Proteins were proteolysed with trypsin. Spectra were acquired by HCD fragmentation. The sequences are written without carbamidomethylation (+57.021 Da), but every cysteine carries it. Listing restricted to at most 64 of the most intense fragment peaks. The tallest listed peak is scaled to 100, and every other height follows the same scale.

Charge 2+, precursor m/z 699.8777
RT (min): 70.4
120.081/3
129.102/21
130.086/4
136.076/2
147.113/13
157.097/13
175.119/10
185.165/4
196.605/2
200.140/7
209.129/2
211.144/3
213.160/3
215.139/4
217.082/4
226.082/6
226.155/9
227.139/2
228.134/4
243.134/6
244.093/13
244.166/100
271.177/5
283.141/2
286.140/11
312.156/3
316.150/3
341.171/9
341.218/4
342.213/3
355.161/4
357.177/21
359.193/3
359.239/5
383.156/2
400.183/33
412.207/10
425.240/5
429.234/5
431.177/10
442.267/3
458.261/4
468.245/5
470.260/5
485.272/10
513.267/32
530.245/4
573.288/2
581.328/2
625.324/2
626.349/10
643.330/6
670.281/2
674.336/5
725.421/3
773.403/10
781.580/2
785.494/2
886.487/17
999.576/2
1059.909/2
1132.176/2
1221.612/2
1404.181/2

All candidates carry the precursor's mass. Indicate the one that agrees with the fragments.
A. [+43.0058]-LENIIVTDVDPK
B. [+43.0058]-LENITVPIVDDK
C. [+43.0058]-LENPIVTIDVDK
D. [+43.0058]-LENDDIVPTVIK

A

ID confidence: 99%
Peak assignments: 244.17 is y2, 400.18 is b3, 513.27 is b4, 129.10 is a1, 357.18 is internal ENI, 886.49 is y8, 157.10 is b1, 244.09 is internal EN, 147.11 is y1, 286.14 is b2, 485.27 is a4, 773.40 is y7, 431.18 is internal TDVD, 626.35 is b5, 226.16 is y2-H2O, 200.14 is internal NI-CO, 226.08 is internal EN-H2O, 470.26 is internal ENII, 674.34 is y6, 429.23 is internal IVTD, 228.13 is internal NI, 185.17 is internal IV-CO, 341.22 is internal NII, 458.26 is y4, 130.09 is y1-NH3, 217.08 is internal TD, 316.15 is internal VTD, 359.19 is y3, 725.42 is b6, 213.16 is internal IV, 312.16 is internal VDP, 573.29 is y5, 227.14 is y2-NH3, 999.58 is y9, 383.16 is b3-NH3